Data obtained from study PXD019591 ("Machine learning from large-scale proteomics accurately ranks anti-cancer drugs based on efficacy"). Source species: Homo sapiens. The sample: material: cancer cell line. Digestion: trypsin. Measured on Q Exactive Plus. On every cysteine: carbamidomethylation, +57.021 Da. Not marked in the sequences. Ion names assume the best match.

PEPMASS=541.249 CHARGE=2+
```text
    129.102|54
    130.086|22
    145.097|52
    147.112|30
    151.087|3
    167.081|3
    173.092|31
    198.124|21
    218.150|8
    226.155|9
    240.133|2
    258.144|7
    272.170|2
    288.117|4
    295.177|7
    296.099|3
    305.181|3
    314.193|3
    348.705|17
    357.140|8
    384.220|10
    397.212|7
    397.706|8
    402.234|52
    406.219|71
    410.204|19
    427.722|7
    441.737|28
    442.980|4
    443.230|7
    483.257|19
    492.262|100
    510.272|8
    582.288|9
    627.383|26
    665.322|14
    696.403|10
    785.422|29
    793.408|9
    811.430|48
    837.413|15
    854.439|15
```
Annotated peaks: y1+ (147.112), y2+ (218.150), y3+ (305.181), y4+ (402.234), y6+ (627.383), y6++ (314.193), b2+ (173.092), b3+ (288.117), y1-H2O+ (129.102), y1-NH3+ (130.086), y4-H2O+ (384.220), y7-H3PO4+ (696.403), y7-H3PO4++ (348.705), y8-H3PO4+ (811.430), y8-H3PO4++ (406.219), y9-H3PO4++ (441.737), b4-H3PO4+ (357.140), b6-H3PO4+ (582.288), b9-H3PO4+ (837.413), a2+ (145.097), parent-H3PO4++ (492.262), internal PK (226.155)
Possible identities:
1. TADS[Phospho]PKPSAK [high, 99%]
Modified residues: phosphorylation on S4
Bonds covered: 7 of 9
Species: Homo sapiens
Measured neutral mass: 1080.483 Da